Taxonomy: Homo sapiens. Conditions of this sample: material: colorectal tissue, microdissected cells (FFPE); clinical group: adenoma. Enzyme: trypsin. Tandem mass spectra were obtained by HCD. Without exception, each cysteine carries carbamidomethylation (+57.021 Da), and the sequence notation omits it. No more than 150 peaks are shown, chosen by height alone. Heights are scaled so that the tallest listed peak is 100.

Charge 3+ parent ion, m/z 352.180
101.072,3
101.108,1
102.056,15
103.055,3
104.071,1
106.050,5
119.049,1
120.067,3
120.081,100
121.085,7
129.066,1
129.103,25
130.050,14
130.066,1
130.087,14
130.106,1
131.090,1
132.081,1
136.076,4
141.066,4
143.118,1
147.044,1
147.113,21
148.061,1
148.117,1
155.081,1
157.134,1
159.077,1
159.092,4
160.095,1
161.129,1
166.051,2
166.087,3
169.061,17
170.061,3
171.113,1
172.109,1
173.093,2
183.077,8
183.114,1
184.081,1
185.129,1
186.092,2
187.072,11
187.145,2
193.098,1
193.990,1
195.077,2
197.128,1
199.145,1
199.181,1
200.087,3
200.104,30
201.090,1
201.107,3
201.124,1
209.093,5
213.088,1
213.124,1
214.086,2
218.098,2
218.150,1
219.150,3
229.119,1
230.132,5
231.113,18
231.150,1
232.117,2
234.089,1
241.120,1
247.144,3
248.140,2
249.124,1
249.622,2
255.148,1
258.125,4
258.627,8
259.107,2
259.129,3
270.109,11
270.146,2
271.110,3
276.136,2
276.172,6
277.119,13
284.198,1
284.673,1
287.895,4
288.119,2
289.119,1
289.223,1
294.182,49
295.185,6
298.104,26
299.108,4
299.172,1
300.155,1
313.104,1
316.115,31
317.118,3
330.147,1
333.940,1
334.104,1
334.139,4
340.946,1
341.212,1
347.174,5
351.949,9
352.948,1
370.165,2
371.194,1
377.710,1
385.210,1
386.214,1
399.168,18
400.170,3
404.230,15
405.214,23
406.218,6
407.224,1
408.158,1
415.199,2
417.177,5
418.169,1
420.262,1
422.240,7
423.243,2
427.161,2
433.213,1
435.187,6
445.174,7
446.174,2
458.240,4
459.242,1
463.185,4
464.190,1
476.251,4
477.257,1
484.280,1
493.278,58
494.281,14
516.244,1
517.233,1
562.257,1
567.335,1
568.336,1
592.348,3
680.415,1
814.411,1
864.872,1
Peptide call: EGEFVAQFK - 99%
Modified residues: none
Molecular formula: C49H71N11O15
Calculated monoisotopic mass: 1053.5131 Da
Share of listed intensity explained: 71%
Bonds covered: 7 of 8
Protein match: Proliferation-associated protein 2G4 (PA2G4, Q9UQ80)
Measured neutral mass: 1053.518 Da
Labelled peaks: Q immonium 101.072, K immonium 101.108, a1 102.056, F immonium 120.081, F immonium iso1 121.085, y1-H2O 129.103, y1-NH3 130.087, y1-NH3 iso1 131.090, VA-CO internal 143.118, y1 147.113, y1 iso1 148.117, a2 159.077, b2-H2O 169.061, VA internal 171.113, AQ-CO internal 172.109, b2 187.072, AQ internal 200.104, AQ internal iso1 201.107, y4^2 247.144, QF-CO internal 248.140, EF-CO internal 249.124, EF-H2O internal 259.107, QF internal 276.136, y2-H2O 276.172, EF internal 277.119, a3 288.119, y2 294.182, y2 iso1 295.185, b3-H2O 298.104, b3-H2O iso1 299.108, VAQ internal 299.172, b3 316.115, b3 iso1 317.118, GEF internal 334.139, AQF internal 347.174, y3-H2O 404.230, y3-NH3 405.214, y3-NH3 iso1 406.218, y3-NH3 iso2 407.224, y3 422.240, y3 iso1 423.243, a4 435.187, b4-H2O 445.174, b4-H2O iso1 446.174, b4 463.185, b4 iso1 464.190, y4-NH3 476.251, y4-NH3 iso1 477.257, y4 493.278, y4 iso1 494.281, b5 562.257, y5 592.348